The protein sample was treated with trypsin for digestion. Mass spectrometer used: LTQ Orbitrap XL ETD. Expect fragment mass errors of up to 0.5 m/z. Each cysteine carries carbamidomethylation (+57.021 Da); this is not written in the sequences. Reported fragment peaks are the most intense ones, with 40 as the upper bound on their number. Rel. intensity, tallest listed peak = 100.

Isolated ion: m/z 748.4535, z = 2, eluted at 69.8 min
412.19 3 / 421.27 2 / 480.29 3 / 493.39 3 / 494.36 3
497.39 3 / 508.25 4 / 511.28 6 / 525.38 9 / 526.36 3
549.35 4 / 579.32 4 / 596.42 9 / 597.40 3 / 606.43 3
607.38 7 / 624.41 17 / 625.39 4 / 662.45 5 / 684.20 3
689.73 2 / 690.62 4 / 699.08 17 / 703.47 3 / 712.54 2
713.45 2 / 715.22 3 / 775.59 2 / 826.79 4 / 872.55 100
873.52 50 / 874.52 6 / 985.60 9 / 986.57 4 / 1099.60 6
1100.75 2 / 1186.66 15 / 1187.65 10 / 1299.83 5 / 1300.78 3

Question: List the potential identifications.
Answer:
* VPISNIPILQFVR [high]

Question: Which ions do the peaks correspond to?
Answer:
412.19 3 none / 421.27 2 y3 / 480.29 3 none / 493.39 3 none / 494.36 3 none
497.39 3 none / 508.25 4 none / 511.28 6 b5 / 525.38 9 none / 526.36 3 none
549.35 4 y4 / 579.32 4 none / 596.42 9 a6 / 597.40 3 none / 606.43 3 b6-H2O
607.38 7 b6-NH3 / 624.41 17 b6 / 625.39 4 b6 iso1 / 662.45 5 y5 / 684.20 3 none
689.73 2 none / 690.62 4 none / 699.08 17 y12(2+) / 703.47 3 b7-H2O / 712.54 2 none
713.45 2 none / 715.22 3 none / 775.59 2 y6 / 826.79 4 none / 872.55 100 y7
873.52 50 y7 iso1 / 874.52 6 none / 985.60 9 y8 / 986.57 4 y8 iso1 / 1099.60 6 y9
1100.75 2 y9 iso1 / 1186.66 15 y10 / 1187.65 10 y10 iso1 / 1299.83 5 y11 / 1300.78 3 y11 iso1